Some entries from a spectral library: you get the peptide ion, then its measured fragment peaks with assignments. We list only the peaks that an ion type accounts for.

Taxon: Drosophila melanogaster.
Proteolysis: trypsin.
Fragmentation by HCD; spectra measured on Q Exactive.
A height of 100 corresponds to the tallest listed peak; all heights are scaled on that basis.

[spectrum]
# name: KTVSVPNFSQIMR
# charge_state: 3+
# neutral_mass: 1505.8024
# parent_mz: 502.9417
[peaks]
'101.071' '6.0' (imm Q)
'120.081' '100.0' (imm F)
'173.128' '6.8' (TV-CO internal)
'175.119' '28.9' (y1)
'201.124' '5.9' (TV internal)
'207.113' '19.7' (FS-CO internal)
'212.103' '25.7' (PN internal)
'216.098' '10.4' (SQ internal)
'235.107' '9.0' (FS internal)
'289.133' '7.7' (y2-NH3)
'306.161' '13.8' (y2)
'398.240' '6.1' (b4-H2O)
'419.243' '22.8' (y3)
'487.324' '7.6' (a5)
'497.309' '18.3' (b5-H2O)
'515.319' '36.1' (b5)
'547.302' '29.3' (y4)
'634.334' '41.6' (y5)
'726.414' '15.0' (b7)
'781.402' '20.1' (y6)
'895.446' '12.8' (y7)
Match confidence: 0.99

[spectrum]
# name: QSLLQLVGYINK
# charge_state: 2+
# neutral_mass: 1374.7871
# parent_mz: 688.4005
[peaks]
'101.071' '36.2' (a1)
'129.102' '100.0' (y1-H2O)
'130.087' '28.0' (y1-NH3)
'136.076' '79.1' (imm Y)
'147.113' '46.9' (y1)
'198.087' '22.7' (b2-H2O)
'216.098' '21.9' (b2)
'244.128' '15.7' (y2-NH3)
'261.156' '45.8' (y2)
'296.197' '39.0' (SLL-H2O internal)
'311.170' '22.4' (b3-H2O)
'314.207' '16.9' (SLL internal)
'329.182' '25.3' (b3)
'374.238' '16.0' (y3)
'425.238' '16.0' (b4-NH3)
'594.326' '28.5' (y5)
'693.397' '17.3' (y6)
'806.480' '19.8' (y7)
Match confidence: 0.99

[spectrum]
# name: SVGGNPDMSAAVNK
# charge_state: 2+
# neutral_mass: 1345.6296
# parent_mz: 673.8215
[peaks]
'129.102' '47.5' (y1-H2O)
'130.086' '8.7' (y1-NH3)
'147.113' '20.2' (y1)
'159.113' '100.0' (a2)
'187.108' '33.3' (b2)
'213.087' '13.7' (PD internal)
'226.119' '10.1' (b3-H2O)
'229.093' '12.6' (GGN internal)
'244.128' '13.4' (b3)
'261.156' '23.6' (y2)
'285.155' '10.9' (AVN internal)
'360.224' '8.9' (y3)
'431.260' '12.6' (y4)
'466.728' '17.0' (y9 2+)
'502.298' '8.2' (y5)
'589.331' '15.1' (y6)
'720.368' '12.8' (y7)
'835.393' '9.6' (y8)
'932.448' '49.1' (y9)
'1160.534' '15.4' (y12)
Match confidence: 0.99